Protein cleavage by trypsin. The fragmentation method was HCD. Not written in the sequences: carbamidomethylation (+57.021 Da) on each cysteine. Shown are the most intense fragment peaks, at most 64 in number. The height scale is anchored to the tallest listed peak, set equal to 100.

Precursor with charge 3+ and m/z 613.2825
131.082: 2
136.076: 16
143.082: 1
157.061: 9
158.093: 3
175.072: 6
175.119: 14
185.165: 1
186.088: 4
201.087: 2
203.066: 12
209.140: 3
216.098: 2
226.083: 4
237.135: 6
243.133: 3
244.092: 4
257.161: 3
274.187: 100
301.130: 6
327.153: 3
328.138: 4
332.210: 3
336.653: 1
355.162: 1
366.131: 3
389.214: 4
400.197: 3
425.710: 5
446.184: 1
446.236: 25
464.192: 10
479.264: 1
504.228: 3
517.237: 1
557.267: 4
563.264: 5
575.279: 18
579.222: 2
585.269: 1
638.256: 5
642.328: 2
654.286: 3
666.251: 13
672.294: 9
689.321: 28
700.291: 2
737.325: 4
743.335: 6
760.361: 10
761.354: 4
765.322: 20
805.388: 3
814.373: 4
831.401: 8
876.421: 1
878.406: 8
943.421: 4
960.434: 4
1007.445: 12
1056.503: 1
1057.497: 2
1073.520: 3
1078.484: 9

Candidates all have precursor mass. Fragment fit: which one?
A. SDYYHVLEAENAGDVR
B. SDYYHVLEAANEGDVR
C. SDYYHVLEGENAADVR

SDYYHVLEAANEGDVR (B). Matches (b and y ions) = 16 for A, 18 for B and 14 for C.

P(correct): 0.99
Peaks accounted for: {"immonium Y": 136.08, "int. AA": 143.08, "y(1)-17": 158.09, "a(2)": 175.07, "y(1)": 175.12, "int. AN": 186.09, "int. EA": 201.09, "b(2)": 203.07, "int. HV-28": 209.14, "int. NE-28": 216.10, "int. NE-18": 226.08, "int. HV": 237.14, "int. LE": 243.13, "int. NE": 244.09, "y(2)-17": 257.16, "y(2)": 274.19, "int. YH": 301.13, "y(6)-17^2": 336.65, "b(3)": 366.13, "y(3)": 389.21, "int. YHV": 400.20, "y(4)": 446.24, "int. YYH": 464.19, "int. HVLE": 479.26, "b(8)^2": 504.23, "y(5)-18": 557.27, "int. YYHV": 563.26, "y(5)": 575.28, "int. DYYH": 579.22, "a(5)": 638.26, "b(5)": 666.25, "y(6)-17": 672.29, "y(6)": 689.32, "a(6)": 737.33, "y(7)-17": 743.34, "y(7)": 760.36, "b(6)": 765.32, "y(8)-17": 814.37, "y(8)": 831.40, "b(7)": 878.41, "y(9)-17": 943.42, "y(9)": 960.43, "b(8)": 1007.45, "y(10)-17": 1056.50, "y(10)": 1073.52, "b(9)": 1078.48}